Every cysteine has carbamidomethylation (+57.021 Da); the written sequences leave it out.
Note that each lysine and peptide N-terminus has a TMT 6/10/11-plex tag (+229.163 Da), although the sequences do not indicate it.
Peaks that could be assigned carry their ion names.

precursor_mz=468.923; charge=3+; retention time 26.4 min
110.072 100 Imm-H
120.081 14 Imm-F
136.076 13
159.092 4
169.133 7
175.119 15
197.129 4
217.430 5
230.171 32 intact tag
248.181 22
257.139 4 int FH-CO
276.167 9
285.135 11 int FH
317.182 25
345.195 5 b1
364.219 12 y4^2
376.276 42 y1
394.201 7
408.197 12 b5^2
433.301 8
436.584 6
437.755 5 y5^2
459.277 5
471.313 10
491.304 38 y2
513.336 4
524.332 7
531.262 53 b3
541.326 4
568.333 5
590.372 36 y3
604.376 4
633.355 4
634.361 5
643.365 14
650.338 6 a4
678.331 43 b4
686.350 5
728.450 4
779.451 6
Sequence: DADFHVDK (very high, 99%)
Mods: only the fixed ones
Backbone bonds with an ion: 6 of 7
Stretches of unproven order: A2-D3

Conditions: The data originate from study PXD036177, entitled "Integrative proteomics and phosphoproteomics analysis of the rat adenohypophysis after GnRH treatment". In terms of species, the sample is from Rattus norvegicus. Digestion was done with trypsin. Instrument = Q Exactive HF; fragmentation = HCD.